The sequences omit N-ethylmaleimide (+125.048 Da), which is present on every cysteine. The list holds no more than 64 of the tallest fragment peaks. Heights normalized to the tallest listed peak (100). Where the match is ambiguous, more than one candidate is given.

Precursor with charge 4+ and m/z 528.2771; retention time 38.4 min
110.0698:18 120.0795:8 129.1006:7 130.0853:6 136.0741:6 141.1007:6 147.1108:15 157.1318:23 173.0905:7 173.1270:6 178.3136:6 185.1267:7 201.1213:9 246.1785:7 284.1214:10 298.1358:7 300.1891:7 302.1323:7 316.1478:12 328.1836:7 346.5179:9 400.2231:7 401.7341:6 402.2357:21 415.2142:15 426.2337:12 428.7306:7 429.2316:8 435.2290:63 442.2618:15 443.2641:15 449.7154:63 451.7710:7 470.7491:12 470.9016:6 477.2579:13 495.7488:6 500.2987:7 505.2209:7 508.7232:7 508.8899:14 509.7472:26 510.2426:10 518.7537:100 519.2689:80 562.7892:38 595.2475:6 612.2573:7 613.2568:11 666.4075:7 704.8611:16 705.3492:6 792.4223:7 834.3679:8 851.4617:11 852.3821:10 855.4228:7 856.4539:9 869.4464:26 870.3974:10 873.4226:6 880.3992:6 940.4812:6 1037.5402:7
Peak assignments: imm H 110.0698; y1-H2O 129.1006; y1-NH3 130.0853; y1 147.1108; b2 173.0905; b3-H2O 284.1214; internal EVS-H2O 298.1358; b3 302.1323; internal EVS 316.1478; y10 3+ 346.5179; y8 2+ 435.2290; y9 2+ 470.7491; y10 2+ 519.2689; y11 2+ 562.7892; y14 2+ 704.8611; y8 869.4464; b9 873.4226; y9 940.4812; y10 1037.5402
Top hit: ATEVSTLGNLSPAPGSTHSRK
Confidence: fairly high
PTMs: none | Precursor error: -1.0 ppm | Cleavages seen: 9 of 20 | Termini: one end was not made by the enzyme

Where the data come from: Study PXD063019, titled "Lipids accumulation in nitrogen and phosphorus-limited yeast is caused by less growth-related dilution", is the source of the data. Organisms in this study: Yarrowia lipolytica and Rhodotorula toruloides. The sample: strain: IFO0880; material: cells; method: label-free data-dependent acquisition, Orbitrap Fusion Lumos. enzyme=trypsin. The data were collected using HCD fragmentation.